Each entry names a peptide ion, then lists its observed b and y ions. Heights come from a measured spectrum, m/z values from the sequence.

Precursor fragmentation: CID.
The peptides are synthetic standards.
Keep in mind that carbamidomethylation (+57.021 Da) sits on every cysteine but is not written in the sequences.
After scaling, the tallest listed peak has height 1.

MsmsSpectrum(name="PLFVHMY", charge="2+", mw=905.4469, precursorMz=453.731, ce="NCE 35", msms={182.081: (0.08, "y1"), 211.144: (0.30, "b2"), 297.674: (0.24, "b5++"), 313.122: (0.23, "y2"), 348.662: (0.07, "y5++"), 358.213: (0.10, "b3"), 363.194: (0.34, "b6++"), 549.249: (0.13, "y4"), 594.340: (0.41, "b5"), 696.317: (1.00, "y5"), 725.380: (0.09, "b6"), 809.401: (0.15, "y6")})

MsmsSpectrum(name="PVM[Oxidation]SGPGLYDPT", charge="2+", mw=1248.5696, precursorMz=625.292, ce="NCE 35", msms={197.128: (0.02, "b2"), 217.118: (0.41, "y2"), 332.145: (0.46, "y3"), 344.164: (0.07, "b3"), 431.196: (0.05, "b4"), 488.217: (0.27, "b5"), 495.209: (0.43, "y4"), 585.270: (0.06, "b6"), 608.293: (0.52, "y5"), 642.292: (0.28, "b7"), 665.314: (0.02, "y6"), 755.376: (0.66, "b8"), 762.367: (0.13, "y7"), 819.388: (0.07, "y8"), 906.420: (0.09, "y9"), 918.439: (1.00, "b9"), 1033.466: (0.95, "b10"), 1053.456: (0.01, "y10"), 1130.519: (0.02, "b11")})

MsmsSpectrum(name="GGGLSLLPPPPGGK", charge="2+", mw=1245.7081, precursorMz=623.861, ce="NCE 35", msms={455.261: (0.01, "y5"), 485.272: (0.05, "b6"), 552.314: (0.05, "y6"), 598.356: (0.54, "b7"), 649.367: (1.00, "y7"), 695.409: (0.01, "b8"), 762.451: (0.12, "y8"), 875.535: (0.02, "y9"), 962.567: (0.03, "y10")})

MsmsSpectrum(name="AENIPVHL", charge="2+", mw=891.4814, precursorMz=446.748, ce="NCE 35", msms={201.087: (0.17, "b2"), 269.161: (0.04, "y2"), 315.130: (0.11, "b3"), 346.708: (0.04, "y6++"), 368.229: (0.03, "y3"), 381.201: (0.04, "b7++"), 411.229: (0.03, "y7++"), 428.214: (0.72, "b4"), 465.282: (1.00, "y4"), 578.366: (0.08, "y5"), 692.409: (0.40, "y6")})

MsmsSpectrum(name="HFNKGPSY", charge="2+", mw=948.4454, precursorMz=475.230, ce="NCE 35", msms={182.081: (0.30, "y1"), 269.113: (0.07, "y2"), 285.135: (0.82, "b2"), 341.177: (0.12, "b6++"), 366.166: (0.16, "y3"), 384.693: (0.43, "b7++"), 399.178: (0.06, "b3"), 406.701: (0.03, "y7++"), 423.187: (0.23, "y4"), 527.273: (0.17, "b4"), 551.282: (0.13, "y5"), 584.294: (0.09, "b5"), 665.325: (1.00, "y6"), 681.347: (0.05, "b6"), 768.379: (0.14, "b7"), 812.394: (0.91, "y7")})

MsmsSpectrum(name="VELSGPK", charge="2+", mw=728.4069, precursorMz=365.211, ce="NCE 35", msms={229.118: (0.47, "b2"), 301.187: (0.03, "y3"), 342.202: (0.03, "b3"), 388.219: (0.08, "y4"), 429.234: (0.01, "b4"), 501.303: (1.00, "y5"), 630.346: (0.21, "y6")})

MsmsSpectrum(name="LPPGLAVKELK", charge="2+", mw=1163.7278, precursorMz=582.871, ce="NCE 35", msms={211.144: (0.09, "b2"), 260.197: (0.10, "y2"), 365.218: (0.01, "b4"), 389.239: (0.02, "y3"), 453.276: (0.01, "b9++"), 478.302: (0.41, "b5"), 509.818: (0.04, "b10++"), 517.334: (0.17, "y4"), 526.329: (1.00, "y10++"), 549.340: (0.05, "b6"), 616.403: (0.04, "y5"), 648.408: (0.05, "b7"), 687.440: (0.08, "y6"), 776.503: (0.03, "b8"), 800.524: (0.03, "y7"), 857.545: (0.05, "y8"), 905.545: (0.24, "b9"), 954.598: (0.80, "y9"), 1018.630: (0.08, "b10")})

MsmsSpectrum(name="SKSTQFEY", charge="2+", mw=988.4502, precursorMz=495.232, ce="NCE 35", msms={182.081: (0.44, "y1"), 216.134: (0.21, "b2"), 303.166: (0.02, "b3"), 311.124: (0.06, "y2"), 340.174: (0.01, "b6++"), 404.214: (0.19, "b4"), 458.192: (0.60, "y3"), 532.273: (0.65, "b5"), 586.251: (0.07, "y4"), 679.341: (0.22, "b6"), 687.298: (0.02, "y5"), 774.330: (0.32, "y6"), 808.384: (1.00, "b7")})

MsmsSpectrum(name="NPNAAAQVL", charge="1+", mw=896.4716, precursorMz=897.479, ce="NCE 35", msms={397.183: (0.03, "b4"), 468.220: (0.07, "b5"), 539.257: (0.11, "b6"), 572.340: (0.04, "y6"), 667.316: (0.25, "b7"), 686.383: (0.05, "y7"), 766.384: (1.00, "b8"), 783.436: (0.07, "y8")})

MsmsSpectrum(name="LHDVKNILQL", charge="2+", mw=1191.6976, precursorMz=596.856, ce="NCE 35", msms={251.150: (0.33, "b2"), 260.160: (0.18, "y2"), 354.195: (0.02, "b6++"), 366.177: (0.13, "b3"), 373.245: (0.06, "y3"), 465.246: (0.23, "b4"), 467.279: (0.04, "b8++"), 486.329: (0.03, "y4"), 531.309: (1.00, "b9++"), 540.314: (0.46, "y9++"), 707.383: (0.01, "b6"), 728.466: (0.09, "y6"), 820.468: (0.13, "b7"), 827.535: (0.11, "y7"), 933.552: (0.48, "b8"), 942.562: (0.50, "y8"), 1061.610: (0.04, "b9")})